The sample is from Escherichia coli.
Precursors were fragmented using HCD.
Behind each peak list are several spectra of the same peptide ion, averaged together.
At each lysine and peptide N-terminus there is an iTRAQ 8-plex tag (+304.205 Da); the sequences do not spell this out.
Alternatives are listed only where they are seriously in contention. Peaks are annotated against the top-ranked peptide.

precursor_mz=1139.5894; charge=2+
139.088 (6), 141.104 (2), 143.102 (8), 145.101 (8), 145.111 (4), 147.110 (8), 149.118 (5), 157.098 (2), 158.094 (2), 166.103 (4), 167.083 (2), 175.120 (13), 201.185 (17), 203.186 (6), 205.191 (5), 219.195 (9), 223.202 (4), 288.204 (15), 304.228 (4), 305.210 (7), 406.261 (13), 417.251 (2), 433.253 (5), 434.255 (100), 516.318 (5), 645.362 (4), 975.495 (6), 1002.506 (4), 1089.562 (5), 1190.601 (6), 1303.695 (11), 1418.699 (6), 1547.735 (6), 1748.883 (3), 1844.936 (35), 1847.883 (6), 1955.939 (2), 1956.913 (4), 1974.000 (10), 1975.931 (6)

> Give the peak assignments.
  158.094 y1-17
  175.120 y1
  288.204 y2
  305.210 cleaved tag
  406.261 a1
  417.251 y3
  434.255 b1
  516.318 y4
  645.362 y5
  975.495 b6
  1089.562 y9
  1190.601 y10
  1303.695 y11
  1418.699 y12
  1547.735 y13
  1844.936 y16

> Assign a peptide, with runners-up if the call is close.
EPSLEDLTSQQTEVELR
Match confidence: confident, 99%

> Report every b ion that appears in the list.
b1 and b6.

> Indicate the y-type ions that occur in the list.
y1, y2, y3, y4, y5, y9, y10, y11, y12, y13 and y16.

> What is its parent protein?
Transcription-repair-coupling factor (mfd, P30958), residues 991 to 1007.